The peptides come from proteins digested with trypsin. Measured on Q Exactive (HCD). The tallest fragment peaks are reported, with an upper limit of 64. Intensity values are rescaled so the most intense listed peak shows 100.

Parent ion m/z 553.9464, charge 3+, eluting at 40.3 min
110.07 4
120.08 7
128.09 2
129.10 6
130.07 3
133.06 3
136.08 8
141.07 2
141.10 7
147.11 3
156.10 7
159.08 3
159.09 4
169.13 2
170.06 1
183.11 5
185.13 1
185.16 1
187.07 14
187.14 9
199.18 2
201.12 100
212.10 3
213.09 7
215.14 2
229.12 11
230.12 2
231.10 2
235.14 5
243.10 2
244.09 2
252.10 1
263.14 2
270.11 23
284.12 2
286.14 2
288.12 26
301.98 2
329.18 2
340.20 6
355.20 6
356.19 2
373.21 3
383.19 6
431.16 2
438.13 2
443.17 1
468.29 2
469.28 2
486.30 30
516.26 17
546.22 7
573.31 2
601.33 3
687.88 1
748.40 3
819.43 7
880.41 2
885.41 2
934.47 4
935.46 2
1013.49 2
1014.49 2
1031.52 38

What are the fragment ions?
147.11 y1, 486.30 y4, 601.33 y5, 748.40 y6, 819.43 y7, 934.47 y8, 1031.52 y9, 516.26 y9(2+), 229.12 b2, 286.14 b3, 129.10 y1-H2O, 469.28 y4-NH3, 235.14 y4-NH3(2+), 1013.49 y9-H2O, 1014.49 y9-NH3, 201.12 a2, 159.08 internal GE-CO, 187.07 internal GE, 187.14 internal TI-CO, 212.10 internal PN, 213.09 internal PD, 215.14 internal TI, 231.10 internal ET, 270.11 internal GET-H2O, 284.12 internal PDA, 288.12 internal GET, 340.20 internal PNK, 546.22 internal PDAFD, 120.08 F immonium

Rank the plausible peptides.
{"DIGETIPDAFDPNKK": "very high"}

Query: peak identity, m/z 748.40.
m/z 748.40 represents y6, namely the last 6 residues (FDPNKK), charge 1+.